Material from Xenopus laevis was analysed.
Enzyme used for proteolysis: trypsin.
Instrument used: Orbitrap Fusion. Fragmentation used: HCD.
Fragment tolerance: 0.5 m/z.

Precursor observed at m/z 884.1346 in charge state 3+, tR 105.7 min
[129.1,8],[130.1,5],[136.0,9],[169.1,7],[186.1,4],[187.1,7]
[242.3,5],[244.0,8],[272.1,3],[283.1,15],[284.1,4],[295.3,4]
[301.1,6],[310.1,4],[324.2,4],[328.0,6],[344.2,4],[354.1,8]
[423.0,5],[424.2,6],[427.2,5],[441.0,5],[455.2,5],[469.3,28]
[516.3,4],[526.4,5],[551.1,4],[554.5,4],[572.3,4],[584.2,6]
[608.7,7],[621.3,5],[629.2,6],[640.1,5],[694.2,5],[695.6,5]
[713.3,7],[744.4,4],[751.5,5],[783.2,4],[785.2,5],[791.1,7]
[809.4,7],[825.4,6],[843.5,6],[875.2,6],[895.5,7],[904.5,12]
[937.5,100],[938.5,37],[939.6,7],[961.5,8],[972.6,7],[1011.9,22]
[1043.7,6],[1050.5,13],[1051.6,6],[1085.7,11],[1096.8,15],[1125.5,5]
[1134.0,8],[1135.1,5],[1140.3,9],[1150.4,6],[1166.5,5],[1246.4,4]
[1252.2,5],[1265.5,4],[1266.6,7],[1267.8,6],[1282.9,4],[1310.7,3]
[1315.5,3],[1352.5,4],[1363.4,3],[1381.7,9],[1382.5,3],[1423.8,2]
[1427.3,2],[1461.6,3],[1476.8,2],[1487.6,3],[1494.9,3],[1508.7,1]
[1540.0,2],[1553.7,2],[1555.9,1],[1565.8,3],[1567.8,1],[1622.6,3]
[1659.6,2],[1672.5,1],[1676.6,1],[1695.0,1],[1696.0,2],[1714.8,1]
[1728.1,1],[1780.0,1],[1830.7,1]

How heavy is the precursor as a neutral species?
The m/z less the proton mass (1.00728), all multiplied by 3, is 2649.382 Da.

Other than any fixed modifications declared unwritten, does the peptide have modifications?
No, none to report.

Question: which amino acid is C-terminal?
Lysine, K.

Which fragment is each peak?
129.1 y1-H2O, 169.1 b2-H2O, 187.1 b2, 244.0 y2-NH3, 283.1 b3-H2O, 301.1 b3, 354.1 b4-H2O, 469.3 y8++, 516.3 b6, 629.2 b7, 713.3 b8-NH3, 744.4 b15++, 825.4 b9-H2O, 843.5 b9, 904.5 y16++, 937.5 y8, 938.5 y8 isotope, 1011.9 y18++, 1050.5 y9, 1051.6 y9 isotope, 1096.8 y20++ or b21++, 1140.3 y21++, 1266.6 y11, 1267.8 y11 isotope, 1381.7 y12, 1382.5 y12 isotope, 1476.8 y13-H2O, 1487.6 b15, 1494.9 y13, 1565.8 y14

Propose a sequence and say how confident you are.
EGNASGITLLEALDCIIPPQRPTNK
Est. probability: 0.99

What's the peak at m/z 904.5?
Peak at m/z 904.5, assigned y16++: the last 16 residues (LEALDCIIPPQRPTNK), charge 2+.